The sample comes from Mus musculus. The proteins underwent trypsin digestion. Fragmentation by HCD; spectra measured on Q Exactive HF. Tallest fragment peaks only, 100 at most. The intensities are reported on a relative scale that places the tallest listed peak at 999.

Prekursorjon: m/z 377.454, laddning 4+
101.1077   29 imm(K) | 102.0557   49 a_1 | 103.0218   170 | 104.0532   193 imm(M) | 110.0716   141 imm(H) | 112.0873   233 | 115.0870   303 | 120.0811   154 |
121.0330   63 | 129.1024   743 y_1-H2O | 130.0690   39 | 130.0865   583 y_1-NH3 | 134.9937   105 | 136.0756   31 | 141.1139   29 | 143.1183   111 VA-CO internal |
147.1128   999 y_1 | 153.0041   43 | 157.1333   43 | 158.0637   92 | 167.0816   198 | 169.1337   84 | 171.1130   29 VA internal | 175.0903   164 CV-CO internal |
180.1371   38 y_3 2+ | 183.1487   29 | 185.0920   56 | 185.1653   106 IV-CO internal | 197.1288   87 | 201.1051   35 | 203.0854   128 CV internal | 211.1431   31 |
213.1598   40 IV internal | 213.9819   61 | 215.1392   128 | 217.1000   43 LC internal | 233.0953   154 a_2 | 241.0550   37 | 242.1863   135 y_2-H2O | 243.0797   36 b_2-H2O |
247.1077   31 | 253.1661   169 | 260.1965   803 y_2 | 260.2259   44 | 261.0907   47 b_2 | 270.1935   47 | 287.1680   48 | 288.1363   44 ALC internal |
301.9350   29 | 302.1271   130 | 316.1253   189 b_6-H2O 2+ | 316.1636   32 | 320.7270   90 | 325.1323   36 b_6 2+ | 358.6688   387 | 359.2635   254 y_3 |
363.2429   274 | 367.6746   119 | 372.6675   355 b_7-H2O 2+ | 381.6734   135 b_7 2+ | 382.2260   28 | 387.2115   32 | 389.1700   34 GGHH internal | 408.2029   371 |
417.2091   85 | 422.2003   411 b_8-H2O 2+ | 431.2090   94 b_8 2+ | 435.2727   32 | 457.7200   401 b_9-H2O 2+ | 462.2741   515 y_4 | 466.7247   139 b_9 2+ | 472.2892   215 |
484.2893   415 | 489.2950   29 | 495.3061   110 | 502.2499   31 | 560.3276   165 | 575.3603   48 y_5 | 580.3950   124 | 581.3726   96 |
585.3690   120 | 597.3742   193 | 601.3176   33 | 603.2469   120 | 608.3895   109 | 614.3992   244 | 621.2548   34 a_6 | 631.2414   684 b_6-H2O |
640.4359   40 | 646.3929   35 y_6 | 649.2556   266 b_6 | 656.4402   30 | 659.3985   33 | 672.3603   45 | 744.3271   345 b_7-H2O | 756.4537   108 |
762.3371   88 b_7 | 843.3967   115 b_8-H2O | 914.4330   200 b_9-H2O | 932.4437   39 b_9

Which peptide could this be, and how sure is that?
1. EMGGHHIVALCVLK (prob. 0.99)